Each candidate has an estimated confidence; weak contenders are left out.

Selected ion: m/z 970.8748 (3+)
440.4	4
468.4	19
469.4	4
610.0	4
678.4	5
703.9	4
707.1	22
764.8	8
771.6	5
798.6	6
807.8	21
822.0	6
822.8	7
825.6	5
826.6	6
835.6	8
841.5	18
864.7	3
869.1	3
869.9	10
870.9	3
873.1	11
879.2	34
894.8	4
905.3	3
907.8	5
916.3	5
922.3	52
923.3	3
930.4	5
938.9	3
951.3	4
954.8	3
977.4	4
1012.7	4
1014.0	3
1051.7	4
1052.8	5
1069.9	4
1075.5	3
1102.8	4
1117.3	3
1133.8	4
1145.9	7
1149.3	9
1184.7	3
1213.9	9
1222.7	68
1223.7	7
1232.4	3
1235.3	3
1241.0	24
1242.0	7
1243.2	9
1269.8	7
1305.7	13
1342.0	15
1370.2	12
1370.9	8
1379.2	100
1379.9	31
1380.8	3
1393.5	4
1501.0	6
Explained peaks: y6 at 1052.8, y8²⁺ +GK(+304.21) at 771.6, y9²⁺ +T at 822.0, y14²⁺ at 1117.3, b1 +(+304.21)-Y at 468.4, b3 +PL at 678.4, b4 +F at 825.6, b13³⁺ at 807.8, b14³⁺ +T at 841.5, b15³⁺ +I at 879.2, b16³⁺ +E at 922.3, b1+i at 469.4
Hits:
1. (+304.21)-YPLFEGQETGK(+304.21)K(+304.21)ETIEE: 90%
Elemental formula: C113[13C]21H211N23[15N]6O41; Bonds covered: 10 of 16; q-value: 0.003; From protein: Glycine--tRNA ligase (GARS1, P41250); Protein positions: 723-739; Precursor neutral mass: 2909.603 Da; Stretches of unproven order: P2-L3, E5-E8, G10-K11, K12-E13

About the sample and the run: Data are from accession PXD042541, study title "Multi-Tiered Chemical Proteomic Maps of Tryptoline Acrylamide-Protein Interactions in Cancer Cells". Sample species: Homo sapiens. Sample conditions: strain: Ramos; material: cells. Protease for the digest: trypsin. Dissociation method: CID. Expect fragment mass errors of up to 0.5 m/z.